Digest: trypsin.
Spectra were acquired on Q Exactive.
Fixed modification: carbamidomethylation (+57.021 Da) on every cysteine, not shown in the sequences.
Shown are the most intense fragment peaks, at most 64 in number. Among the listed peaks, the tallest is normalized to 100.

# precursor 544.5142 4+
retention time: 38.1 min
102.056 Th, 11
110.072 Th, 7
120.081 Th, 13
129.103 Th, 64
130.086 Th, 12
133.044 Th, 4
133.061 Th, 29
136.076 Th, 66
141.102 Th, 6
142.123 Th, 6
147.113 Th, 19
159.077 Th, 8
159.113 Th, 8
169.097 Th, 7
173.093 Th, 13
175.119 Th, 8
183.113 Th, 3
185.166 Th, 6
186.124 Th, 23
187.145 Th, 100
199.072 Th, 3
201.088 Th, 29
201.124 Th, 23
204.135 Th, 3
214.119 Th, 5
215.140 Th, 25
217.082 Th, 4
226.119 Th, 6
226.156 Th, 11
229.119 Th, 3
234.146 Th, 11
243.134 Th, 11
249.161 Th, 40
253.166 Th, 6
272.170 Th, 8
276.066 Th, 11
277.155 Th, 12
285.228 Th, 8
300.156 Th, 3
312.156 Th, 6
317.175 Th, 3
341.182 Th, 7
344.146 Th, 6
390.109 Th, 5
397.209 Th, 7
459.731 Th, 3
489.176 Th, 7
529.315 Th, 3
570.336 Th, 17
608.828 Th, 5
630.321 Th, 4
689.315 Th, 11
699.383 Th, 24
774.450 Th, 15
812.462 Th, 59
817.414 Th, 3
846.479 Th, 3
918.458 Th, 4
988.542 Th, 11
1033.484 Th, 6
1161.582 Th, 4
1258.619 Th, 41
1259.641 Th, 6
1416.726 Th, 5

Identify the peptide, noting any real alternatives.
- DCNVIESVPKDTKYEYSK (0.99)

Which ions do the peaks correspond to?
Imm-Y = 136.076, y1-H2O = 129.103, y1 = 147.113, y1-NH3 = 130.086, Imm-E = 102.056, y5 = 689.315, b2 = 276.066, y2 = 234.146, y3 = 397.209, b4 = 489.176, internal-PKD = 341.182, y8 = 1033.484, b3 = 390.109, y7 = 918.458, y9 = 1161.582, Imm-C(cam) = 133.044, y6 = 817.414, y7 2+ = 459.731